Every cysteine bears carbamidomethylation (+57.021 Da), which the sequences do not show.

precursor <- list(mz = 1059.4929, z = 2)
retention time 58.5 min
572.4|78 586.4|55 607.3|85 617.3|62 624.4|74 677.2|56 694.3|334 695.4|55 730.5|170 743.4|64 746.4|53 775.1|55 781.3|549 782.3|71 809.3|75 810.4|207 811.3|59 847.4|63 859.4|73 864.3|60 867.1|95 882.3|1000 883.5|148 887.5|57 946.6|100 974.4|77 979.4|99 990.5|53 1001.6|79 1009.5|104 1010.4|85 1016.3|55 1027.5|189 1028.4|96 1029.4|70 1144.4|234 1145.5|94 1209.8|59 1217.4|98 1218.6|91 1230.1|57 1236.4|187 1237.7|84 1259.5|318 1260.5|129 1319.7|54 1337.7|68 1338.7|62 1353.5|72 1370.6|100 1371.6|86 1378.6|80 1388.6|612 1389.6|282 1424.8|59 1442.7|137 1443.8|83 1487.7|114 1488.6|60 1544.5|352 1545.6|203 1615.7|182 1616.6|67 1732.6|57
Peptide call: ILEFAGVEDVYTSSCGNTR
Confidence: 99%
Precursor error: -1.1 ppm | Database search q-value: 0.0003 | Precursor neutral mass: 2116.971 Da
Fragment ions:
ion	m/z
y(5)	607.3
y(6)	694.3
y(7)	781.3
y(8)	882.3
y(10)	1144.4
y(11)	1259.5
y(12)	1388.6
y(13)	1487.7
y(14)	1544.5
y(15)	1615.7
y(17)^2	946.6
b(7)	730.5
b(8)	859.4
b(9)	974.4
b(11)	1236.4
b(12)	1337.7
b(13)	1424.8
y(6)-NH3	677.2
y(8)-H2O	864.3
y(9)-H2O	1027.5
y(12)-H2O	1370.6
b(12)-H2O	1319.7
y(6)+i	695.4
y(7)+i	782.3
y(10)+i	1145.5
y(11)+i	1260.5
b(12)+i	1338.7
y(12)+i	1389.6
y(13)+i	1488.6
y(14)+i	1545.6
y(15)+i	1616.6

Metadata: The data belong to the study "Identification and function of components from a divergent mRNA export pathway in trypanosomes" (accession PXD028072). Sample origin: Trypanosoma cruzi Dm28c. Digest: trypsin. Instrument: LTQ Orbitrap XL ETD. Fragment m/z values are accurate only to about 0.5.